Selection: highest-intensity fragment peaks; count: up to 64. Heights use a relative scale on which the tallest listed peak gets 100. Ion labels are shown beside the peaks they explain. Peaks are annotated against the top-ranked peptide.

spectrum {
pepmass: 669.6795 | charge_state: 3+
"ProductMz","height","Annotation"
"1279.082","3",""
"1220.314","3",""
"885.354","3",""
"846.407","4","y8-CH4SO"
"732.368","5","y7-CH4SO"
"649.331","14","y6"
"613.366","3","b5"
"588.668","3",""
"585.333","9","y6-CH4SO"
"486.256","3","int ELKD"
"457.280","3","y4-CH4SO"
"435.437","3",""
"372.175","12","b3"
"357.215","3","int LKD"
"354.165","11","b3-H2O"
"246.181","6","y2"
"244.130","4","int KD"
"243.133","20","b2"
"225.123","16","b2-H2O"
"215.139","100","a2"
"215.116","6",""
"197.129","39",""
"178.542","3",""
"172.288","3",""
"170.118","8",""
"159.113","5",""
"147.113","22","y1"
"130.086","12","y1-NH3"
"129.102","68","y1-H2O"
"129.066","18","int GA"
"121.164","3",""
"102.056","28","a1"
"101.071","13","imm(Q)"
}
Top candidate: EIELKDKLQNM[+15.9949]GAQM[+15.9949]VK - very likely
Elemental formula: C84H147N23O29S2 | Precursor error: -0.5 ppm | Matched intensity: 82% | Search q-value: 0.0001 | Protein match: Chaperonin GroEL (groEL, Q0KDR7) | Observed mass: 2006.017 Da

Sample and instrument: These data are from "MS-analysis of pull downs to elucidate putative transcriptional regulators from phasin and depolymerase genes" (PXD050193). The specimen is from Cupriavidus necator H16. Sample details: strain: Re2058/pCB113 (derived from H16); material: promoter pull-down eluate from crude protein extract; medium: mineral salts medium with canola oil and urea; treatment: promoter DNA pull-down. Protein digestion was performed with trypsin. The experiment used Q Exactive HF as its mass spectrometer. Fragments with a clear isotope pattern were recalculated as singly charged ions.